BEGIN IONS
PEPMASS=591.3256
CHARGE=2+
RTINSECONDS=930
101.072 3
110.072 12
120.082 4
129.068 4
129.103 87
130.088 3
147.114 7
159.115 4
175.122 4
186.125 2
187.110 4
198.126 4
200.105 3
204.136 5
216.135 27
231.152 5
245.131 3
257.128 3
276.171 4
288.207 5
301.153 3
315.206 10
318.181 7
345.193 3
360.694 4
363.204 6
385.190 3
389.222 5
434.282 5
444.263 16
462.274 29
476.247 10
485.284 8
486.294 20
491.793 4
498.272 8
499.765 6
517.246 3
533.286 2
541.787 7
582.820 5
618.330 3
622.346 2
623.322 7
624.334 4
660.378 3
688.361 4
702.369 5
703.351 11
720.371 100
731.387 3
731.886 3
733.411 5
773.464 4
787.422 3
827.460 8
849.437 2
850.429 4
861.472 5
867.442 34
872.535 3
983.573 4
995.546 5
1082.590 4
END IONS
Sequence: VSKFPFSANGK (confidence 99%)
PTMs: none; Theoretical neutral mass: 1180.6241 Da; Error: +10.6 ppm; Matched intensity: 77%; Cleavages seen: 10 of 10; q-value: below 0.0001; Species: Acididesulfobacillus acetoxydans; Precursor neutral mass: 1180.637 Da; Stretches of unproven order: none
Marked peaks: 147.114 [y1], 204.136 [y2], 318.181 [y3], 389.222 [y4], 476.247 [y5], 623.322 [y6], 720.371 [y7], 360.694 [y7(2+)], 867.442 [y8], 995.546 [y9], 498.272 [y9(2+)], 1082.590 [y10], 541.787 [y10(2+)], 187.110 [b2], 315.206 [b3], 462.274 [b4], 129.103 [y1-18], 130.088 [y1-17], 186.125 [y2-18], 301.153 [y3-17], 702.369 [y7-18], 703.351 [y7-17], 849.437 [y8-18], 850.429 [y8-17], 444.263 [b4-18], 345.193 [b6-17(2+)], 159.115 [a2], 434.282 [a4], 582.820 [p-17(2+)], 198.126 [internal SK-18], 216.135 [internal SK], 245.131 [internal FP], 276.171 [internal KF], 363.204 [internal SKF], 517.246 [internal PFSAN], 120.082 [imm F]

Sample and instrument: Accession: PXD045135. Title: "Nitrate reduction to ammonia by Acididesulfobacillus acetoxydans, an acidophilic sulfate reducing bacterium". Sample species: Acididesulfobacillus acetoxydans. Recorded for this sample: strain: DSM 29876; material: cells; medium: anoxic basal medium with glycerol and yeast extract; time: mid-exponential phase; treatment: nitrate as electron acceptor (20 mM nitrate). Proteolysis was carried out with trypsin. Instrument: Orbitrap Exploris 480; fragmentation: HCD.